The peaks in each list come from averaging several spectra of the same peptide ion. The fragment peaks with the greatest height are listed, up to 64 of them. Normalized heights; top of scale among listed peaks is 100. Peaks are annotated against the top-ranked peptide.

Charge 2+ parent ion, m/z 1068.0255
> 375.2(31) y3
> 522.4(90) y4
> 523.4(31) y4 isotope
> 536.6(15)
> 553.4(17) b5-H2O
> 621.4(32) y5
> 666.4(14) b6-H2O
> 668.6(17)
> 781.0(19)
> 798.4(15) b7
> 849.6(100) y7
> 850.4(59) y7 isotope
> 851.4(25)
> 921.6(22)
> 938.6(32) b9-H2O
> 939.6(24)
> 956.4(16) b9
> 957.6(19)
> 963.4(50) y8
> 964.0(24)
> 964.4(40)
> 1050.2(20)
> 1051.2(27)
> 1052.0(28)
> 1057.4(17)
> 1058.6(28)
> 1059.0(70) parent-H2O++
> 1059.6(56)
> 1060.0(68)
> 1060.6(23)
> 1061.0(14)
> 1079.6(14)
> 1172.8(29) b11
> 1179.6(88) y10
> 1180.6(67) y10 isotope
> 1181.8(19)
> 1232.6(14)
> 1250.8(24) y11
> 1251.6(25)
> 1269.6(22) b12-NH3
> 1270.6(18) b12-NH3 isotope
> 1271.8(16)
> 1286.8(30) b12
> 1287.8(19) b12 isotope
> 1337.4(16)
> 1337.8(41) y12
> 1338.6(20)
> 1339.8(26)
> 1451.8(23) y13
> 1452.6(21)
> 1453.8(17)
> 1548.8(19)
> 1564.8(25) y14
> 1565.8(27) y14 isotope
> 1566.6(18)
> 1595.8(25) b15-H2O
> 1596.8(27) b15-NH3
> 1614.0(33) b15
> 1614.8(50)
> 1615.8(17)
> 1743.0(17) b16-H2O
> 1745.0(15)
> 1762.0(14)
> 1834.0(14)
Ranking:
#1 IINTEINSATDNPMVFAER (confidence 0.99)
Theoretical neutral mass: 2134.0365 Da | Order not fixed by the main ion series: I1-E5, T10-D11, P13-M14, A17-R19

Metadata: The sample derives from Danio rerio. Fragmentation used: CID. Low-resolution MS/MS; allow 0.5 m/z on fragment masses.